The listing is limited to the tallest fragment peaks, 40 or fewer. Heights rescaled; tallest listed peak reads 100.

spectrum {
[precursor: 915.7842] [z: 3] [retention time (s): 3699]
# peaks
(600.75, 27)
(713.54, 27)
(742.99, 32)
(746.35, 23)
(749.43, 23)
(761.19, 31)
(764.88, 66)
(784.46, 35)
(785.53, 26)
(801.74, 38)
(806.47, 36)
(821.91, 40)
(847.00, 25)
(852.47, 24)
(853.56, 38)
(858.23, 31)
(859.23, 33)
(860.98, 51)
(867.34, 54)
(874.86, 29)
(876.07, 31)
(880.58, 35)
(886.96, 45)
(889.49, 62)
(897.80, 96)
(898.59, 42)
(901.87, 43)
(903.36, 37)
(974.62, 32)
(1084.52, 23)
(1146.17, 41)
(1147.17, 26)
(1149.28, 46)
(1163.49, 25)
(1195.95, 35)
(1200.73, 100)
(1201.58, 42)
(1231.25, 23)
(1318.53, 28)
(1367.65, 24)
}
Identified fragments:
y_6 746.35
y_10 1200.73
y_20^2+ 1146.17
y_21^2+ 1195.95
y_22^2+ 1231.25
y_8 or b_10 974.62
y_10 M+1 1201.58
Interpretation: INGAVGNYNAHLSAYPEIDWEANAR (0.90)
PTMs: none
Formula: C121H177N35O39
Explained intensity: 19%
Bond coverage: 5 of 24
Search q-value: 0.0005
Measured neutral mass: 2744.331 Da

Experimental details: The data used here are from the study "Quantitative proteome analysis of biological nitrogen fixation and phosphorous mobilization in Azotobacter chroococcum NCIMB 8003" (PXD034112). Conditions of this sample: organism: Azotobacter chroococcum; strain: NCIMB 8003; material: cells. Digestion: trypsin. The mass spectrometer used was Orbitrap Fusion, with CID as the fragmentation method. MS2 resolution: low (0.5 m/z tolerance).